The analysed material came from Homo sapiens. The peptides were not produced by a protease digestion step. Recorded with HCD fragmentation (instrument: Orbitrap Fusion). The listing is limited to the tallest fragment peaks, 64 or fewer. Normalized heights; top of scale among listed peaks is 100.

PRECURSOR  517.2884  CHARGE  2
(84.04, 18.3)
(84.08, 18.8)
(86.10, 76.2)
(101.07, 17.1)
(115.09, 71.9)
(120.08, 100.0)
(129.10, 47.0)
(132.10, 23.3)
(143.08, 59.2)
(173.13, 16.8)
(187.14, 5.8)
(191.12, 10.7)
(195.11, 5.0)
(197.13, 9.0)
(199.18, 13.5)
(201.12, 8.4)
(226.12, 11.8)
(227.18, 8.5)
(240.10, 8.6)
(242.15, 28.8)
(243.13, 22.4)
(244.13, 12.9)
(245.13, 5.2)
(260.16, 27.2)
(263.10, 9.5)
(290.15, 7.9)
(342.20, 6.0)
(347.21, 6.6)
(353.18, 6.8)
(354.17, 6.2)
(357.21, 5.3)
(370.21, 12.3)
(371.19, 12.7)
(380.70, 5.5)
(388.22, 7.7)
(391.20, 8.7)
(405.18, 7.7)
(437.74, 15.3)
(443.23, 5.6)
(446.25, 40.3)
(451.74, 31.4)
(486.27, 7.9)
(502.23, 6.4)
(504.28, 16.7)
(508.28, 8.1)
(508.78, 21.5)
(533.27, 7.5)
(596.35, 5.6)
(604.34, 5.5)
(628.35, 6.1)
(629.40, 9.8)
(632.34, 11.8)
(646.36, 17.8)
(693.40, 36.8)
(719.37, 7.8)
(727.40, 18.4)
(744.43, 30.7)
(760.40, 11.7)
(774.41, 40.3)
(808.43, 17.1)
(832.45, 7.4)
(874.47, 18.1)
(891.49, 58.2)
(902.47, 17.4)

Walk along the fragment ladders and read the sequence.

From precursor m/z 517.2884 and charge 2+, the neutral mass comes to 1032.562 Da.

y series, read from the C-terminus, beginning at water plus a proton (19.018):
y1 132.10: +113.08 = L/I
y2 260.16: +128.06 = Q
y3 388.22: +128.06 = Q
y5 629.40: +241.18 = maybe K + L/I; order not shown
y6 744.43: +115.03 = D
y7 891.49: +147.06 = F
Last y -> MH+ (whole peptide): 142.08 = a mass that would fit A + A

The b series is read from the N-terminus and starts from a proton (1.007):
b2 143.08: +142.07 = a mass that would fit A + A
b3 290.15: +147.07 = F
b4 405.18: +115.03 = D
b5 533.27: +128.09 = K
b6 646.36: +113.09 = L/I
b7 774.41: +128.05 = Q
b8 902.47: +128.06 = Q
Going from the last b ion to the whole peptide (MH+ minus water): 113.09 = L/I

Partial sequence: <gap 142.07>FDKLQQL. Read L as L or I.

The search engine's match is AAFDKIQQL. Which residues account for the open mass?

Gap 142.07 -> AA (142.074)
The whole peptide comes to 1032.560 Da, against 1032.562 measured.

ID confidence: 0.99
Peak identities: immonium Q-NH3 (84.04), immonium K-NH3 (84.08), immonium L/I (86.10), immonium Q (101.07), a2 (115.09), immonium F (120.08), y1 (132.10), b2 (143.08), y2-H2O (242.15), y2-NH3 (243.13), int(DK) (244.13), y2 (260.16), int(FD) (263.10), b3 (290.15), int(DKI) (357.21), y3-H2O (370.21), y3-NH3 (371.19), y3 (388.22), int(FDK) (391.20), b4 (405.18), y7-NH3 2+ (437.74), b8-NH3 2+ (443.23), y7 2+ (446.25), b8 2+ (451.74), int(FDKI) (504.28), parent-H2O 2+ (508.28), parent-NH3 2+ (508.78), b5 (533.27), b6-H2O (628.35), y5 (629.40), b6 (646.36), y6-NH3 (727.40), y6 (744.43), b7 (774.41), y7-NH3 (874.47), y7 (891.49), b8 (902.47)